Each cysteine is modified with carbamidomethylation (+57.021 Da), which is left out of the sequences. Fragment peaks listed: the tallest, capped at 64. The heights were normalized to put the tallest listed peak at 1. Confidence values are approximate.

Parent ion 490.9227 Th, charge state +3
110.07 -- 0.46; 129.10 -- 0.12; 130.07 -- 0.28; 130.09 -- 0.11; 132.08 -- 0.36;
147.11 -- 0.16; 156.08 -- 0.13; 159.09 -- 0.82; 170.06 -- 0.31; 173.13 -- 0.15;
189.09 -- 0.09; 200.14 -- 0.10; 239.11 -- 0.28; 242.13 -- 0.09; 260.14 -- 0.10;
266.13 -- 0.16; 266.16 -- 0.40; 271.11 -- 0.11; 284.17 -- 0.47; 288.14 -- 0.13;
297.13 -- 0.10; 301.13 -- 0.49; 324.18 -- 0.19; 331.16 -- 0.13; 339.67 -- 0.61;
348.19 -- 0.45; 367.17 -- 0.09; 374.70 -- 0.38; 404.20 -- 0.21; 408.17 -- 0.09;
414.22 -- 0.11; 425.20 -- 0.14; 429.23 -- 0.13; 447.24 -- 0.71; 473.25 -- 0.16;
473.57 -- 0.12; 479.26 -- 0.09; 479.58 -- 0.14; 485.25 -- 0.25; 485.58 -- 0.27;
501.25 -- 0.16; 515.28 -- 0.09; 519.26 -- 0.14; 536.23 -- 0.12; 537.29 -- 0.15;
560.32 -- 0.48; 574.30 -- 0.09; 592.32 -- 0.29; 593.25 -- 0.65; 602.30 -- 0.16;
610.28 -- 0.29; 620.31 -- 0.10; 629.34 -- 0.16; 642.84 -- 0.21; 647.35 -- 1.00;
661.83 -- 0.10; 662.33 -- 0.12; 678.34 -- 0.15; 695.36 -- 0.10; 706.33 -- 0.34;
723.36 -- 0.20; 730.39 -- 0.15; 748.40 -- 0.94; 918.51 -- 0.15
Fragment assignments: 147.11 (y1 +K); 284.17 (y2 +H); 447.24 (y3 +Y); 560.32 (y4 +L); 647.35 (y5 +S); 324.18 (y5++); 748.40 (y6 +T); 374.70 (y6++); 918.51 (y8 +GI); 592.32 (y10++ +HQ); 642.84 (y11++ +T); 288.14 (b2 +WT); 425.20 (b3 +H); 610.28 (b5 +QG); 723.36 (b6 +I); 129.10 (y1-H2O); 130.09 (y1-NH3); 266.16 (y2-H2O); 429.23 (y3-H2O); 629.34 (y5-H2O); 730.39 (y6-H2O); 515.28 (y9-NH3++); 536.23 (b4-NH3); 593.25 (b5-NH3); 297.13 (b5-NH3++); 706.33 (b6-NH3); 404.20 (b7-NH3++); 260.14 (a2); 695.36 (a6); 485.25 (precursor-NH3+++); 189.09 (internal TS); 239.11 (internal TH); 266.13 (internal HQ); 301.13 (internal YH); 367.17 (internal THQ); 414.22 (internal LYH); 501.25 (internal SLYH); 110.07 (H immonium); 159.09 (W immonium); 485.58 (precursor-NH3+++ isotope)
Rank 1: WTHQGITSLYHK, 99%
Elemental formula: C68H99N19O18; Bond coverage: 11 of 11

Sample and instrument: Organism: Homo sapiens. Fragmentation | HCD.